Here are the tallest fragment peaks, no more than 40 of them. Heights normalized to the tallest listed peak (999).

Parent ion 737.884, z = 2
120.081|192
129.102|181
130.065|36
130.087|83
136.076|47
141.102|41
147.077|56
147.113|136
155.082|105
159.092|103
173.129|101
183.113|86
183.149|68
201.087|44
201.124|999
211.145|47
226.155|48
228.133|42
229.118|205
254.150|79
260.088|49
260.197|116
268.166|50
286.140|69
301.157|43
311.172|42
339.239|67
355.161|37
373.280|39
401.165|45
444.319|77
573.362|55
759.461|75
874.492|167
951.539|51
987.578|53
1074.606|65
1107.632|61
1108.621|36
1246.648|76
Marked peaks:
147.113,y1+ +K
260.197,y2+ +L
373.280,y3+ +L
444.319,y4+ +A
573.362,y5+ +E
759.461,y7+ +SV
874.492,y8+ +D
987.578,y9+ +L
1074.606,y10+ +S
1246.648,y12+ +GD
229.118,b2+ +DL
286.140,b3+ +G
401.165,b4+ +D
129.102,y1-H2O+
130.087,y1-NH3+
201.124,a2+
201.087,internal-EA
260.088,internal-GDS
Likeliest peptide: DLGDSLDSVEALLK
Probability correct: 0.99
Mods: none | Formula: C63H107N15O25 | Monoisotopic mass: 1473.7563 Da | Share of listed intensity explained: 64% | From protein: Spectrin alpha chain, non-erythrocytic 1 (Sptan1, P16546) | Residues: 494-507 | Protein's organism: Mus musculus | Termini: one end was not made by the enzyme | Residues whose order the peaks leave open: D1-L2, S8-V9

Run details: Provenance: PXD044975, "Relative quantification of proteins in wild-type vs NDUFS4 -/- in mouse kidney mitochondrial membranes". This sample is of Mus musculus origin. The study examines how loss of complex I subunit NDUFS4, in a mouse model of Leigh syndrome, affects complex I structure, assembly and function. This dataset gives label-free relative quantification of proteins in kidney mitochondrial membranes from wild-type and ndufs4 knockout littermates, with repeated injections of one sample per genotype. enzyme=trypsin. The mass spectrometer used was Q Exactive HF, with HCD as the fragmentation method.